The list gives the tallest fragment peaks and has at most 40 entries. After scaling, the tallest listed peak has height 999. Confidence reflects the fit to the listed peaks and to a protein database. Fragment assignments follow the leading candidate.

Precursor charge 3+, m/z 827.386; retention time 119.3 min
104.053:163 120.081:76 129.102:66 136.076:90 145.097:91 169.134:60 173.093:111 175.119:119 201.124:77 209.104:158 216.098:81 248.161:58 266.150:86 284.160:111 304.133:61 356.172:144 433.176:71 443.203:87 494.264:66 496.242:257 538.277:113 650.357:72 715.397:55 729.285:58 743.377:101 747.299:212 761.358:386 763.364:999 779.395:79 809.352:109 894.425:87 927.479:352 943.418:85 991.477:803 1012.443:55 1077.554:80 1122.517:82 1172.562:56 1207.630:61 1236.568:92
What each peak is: 104.053 is immonium M | 129.102 is y1-H2O | 145.097 is a2 | 173.093 is b2 | 201.124 is int(SL) | 216.098 is int(TN) | 248.161 is y2 | 266.150 is int(PVS-H2O) | 284.160 is int(PVS) | 304.133 is b3 | 433.176 is b4 | 494.264 is y4 | 496.242 is y9(2+) | 650.357 is y6 | 715.397 is y7-CH4SO | 729.285 is b7-H2O | 747.299 is b7 | 779.395 is y7 | 894.425 is y8 | 927.479 is y9-CH4SO | 943.418 is b9 | 991.477 is y9 | 1012.443 is b10-H2O | 1122.517 is y10 | 1172.562 is y11-CH4SO | 1236.568 is y11
Assignment: TAMEADQPVSLTNMPDEGVM[Oxidation]VTK
Assignment confidence: 99%
Mods: oxidation on M20
Explained intensity: 57%
Source protein: Interleukin-1 receptor antagonist protein (IL1RN, P18510)
Neutral mass: 2479.136 Da
Residues whose order the peaks leave open: T1-A2, A5-Q7, P8-V9, S10-T12, G18-V19, M20-V21, T22-K23

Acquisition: Source species: Homo sapiens. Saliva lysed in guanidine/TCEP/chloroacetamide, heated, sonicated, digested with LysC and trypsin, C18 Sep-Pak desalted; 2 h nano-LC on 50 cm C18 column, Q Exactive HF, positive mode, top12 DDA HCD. Conditions of this sample: material: stimulated saliva; extract: LysC and trypsin digest; method: nano-LC C18 reversed phase, Q Exactive HF, top12 DDA HCD. MS/MS fragmentation: HCD.